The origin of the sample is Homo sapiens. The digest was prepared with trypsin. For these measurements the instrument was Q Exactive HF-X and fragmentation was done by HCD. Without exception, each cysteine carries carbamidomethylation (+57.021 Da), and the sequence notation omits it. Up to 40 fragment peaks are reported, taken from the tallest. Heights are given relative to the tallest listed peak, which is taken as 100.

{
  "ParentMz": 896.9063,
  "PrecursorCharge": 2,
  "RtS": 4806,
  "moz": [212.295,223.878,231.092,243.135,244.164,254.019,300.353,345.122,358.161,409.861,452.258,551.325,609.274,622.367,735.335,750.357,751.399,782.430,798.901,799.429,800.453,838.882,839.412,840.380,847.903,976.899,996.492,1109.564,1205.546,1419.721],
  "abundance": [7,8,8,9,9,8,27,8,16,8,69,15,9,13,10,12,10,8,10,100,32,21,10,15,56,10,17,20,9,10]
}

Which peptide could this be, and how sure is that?
M(ox)QS(ph)LQLDCVAVPSSR(+6)
P(correct): 99%
Next best: none

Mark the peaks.
y4 = 452.26; y5 = 551.33; y6 = 622.37; y9 = 996.49; y10 = 1109.56; y13-H3PO4 = 1419.72; y13-H2O(2+) = 750.36; b3-H3PO4 = 345.12

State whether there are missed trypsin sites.
No site was missed.

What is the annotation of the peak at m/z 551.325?
m/z 551.325 is y5: the last 5 residues (VPSSR), charge 1+.

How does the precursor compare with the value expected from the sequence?
From the calculated m/z, 896.9069, an error of -0.6 ppm follows.